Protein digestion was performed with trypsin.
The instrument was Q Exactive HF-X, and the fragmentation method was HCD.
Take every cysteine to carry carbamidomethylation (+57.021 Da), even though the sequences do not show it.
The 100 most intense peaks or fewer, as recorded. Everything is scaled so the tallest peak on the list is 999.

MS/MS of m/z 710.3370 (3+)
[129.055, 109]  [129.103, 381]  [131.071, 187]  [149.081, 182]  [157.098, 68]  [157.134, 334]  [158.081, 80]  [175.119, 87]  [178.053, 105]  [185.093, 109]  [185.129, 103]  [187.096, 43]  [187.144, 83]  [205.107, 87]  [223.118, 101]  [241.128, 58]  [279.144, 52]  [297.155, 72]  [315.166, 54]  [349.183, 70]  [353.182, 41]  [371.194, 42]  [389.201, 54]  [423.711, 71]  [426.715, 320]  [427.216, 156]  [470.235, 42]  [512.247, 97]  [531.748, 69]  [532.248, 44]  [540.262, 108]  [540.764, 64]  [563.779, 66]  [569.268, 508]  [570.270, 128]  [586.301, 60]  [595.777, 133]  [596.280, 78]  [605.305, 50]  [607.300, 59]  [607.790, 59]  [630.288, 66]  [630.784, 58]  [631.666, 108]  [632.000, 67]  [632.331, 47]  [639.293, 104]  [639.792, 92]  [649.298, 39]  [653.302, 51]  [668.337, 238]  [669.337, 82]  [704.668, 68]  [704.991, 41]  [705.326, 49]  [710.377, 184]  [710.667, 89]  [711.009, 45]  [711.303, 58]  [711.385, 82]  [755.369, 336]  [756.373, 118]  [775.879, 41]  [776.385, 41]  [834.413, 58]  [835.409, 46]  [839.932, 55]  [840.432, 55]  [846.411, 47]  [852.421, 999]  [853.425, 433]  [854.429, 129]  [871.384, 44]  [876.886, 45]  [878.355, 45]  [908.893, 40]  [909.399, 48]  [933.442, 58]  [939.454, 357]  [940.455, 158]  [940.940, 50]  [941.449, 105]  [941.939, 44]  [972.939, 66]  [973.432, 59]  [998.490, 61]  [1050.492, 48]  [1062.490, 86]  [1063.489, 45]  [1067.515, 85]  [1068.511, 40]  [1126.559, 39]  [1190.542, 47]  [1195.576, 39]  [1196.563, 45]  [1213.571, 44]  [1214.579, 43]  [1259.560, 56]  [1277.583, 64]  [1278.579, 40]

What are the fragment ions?
175.119 y1, 349.183 y3, 512.247 y4, 569.268 y5, 668.337 y6, 755.369 y7, 852.421 y8, 426.715 y8(2+), 939.454 y9, 470.235 y9(2+), 1067.515 y10, 1196.563 y11, 908.893 y16(2+), 972.939 y17(2+), 185.129 b2, 846.411 b7, 423.711 b7(2+), 933.442 b8, 1062.490 b9, 531.748 b9(2+), 1190.542 b10, 595.777 b10(2+), 1277.583 b11, 639.293 b11(2+), 834.413 y8-H2O, 1050.492 y10-NH3, 940.940 y17-CH4SO(2+), 998.490 b9-CH4SO, 1259.560 b11-H2O, 630.288 b11-H2O(2+), 157.134 a2, 704.668 parent-NH3(3+), 129.103 int VG-CO, 157.098 int VG, 185.093 int SP, 371.194 int SPSV, 427.216 y8(2+)+i, 532.248 b9(2+)+i, 570.270 y5+i, 596.280 b10(2+)+i, 630.784 b11-H2O(2+)+i, 639.792 b11(2+)+i, 669.337 y6+i, 756.373 y7+i, 835.409 y8-H2O+i, 853.425 y8+i, 854.429 y8+2i, 909.399 y16(2+)+i, 940.455 y9+i, 941.449 y17-CH4SO(2+)+i, 1063.489 b9+i, 1068.511 y10+i, 1278.579 b11+i

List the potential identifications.
ALKDRM(+15.99)DSEQSPSVGYSSR [very high]

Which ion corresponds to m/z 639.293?
Identity of m/z 639.293: b11(2+) - the first 11 residues (ALKDRMDSEQS), charge 2+.

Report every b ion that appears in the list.
b2, b7, b8, b9, b10 and b11.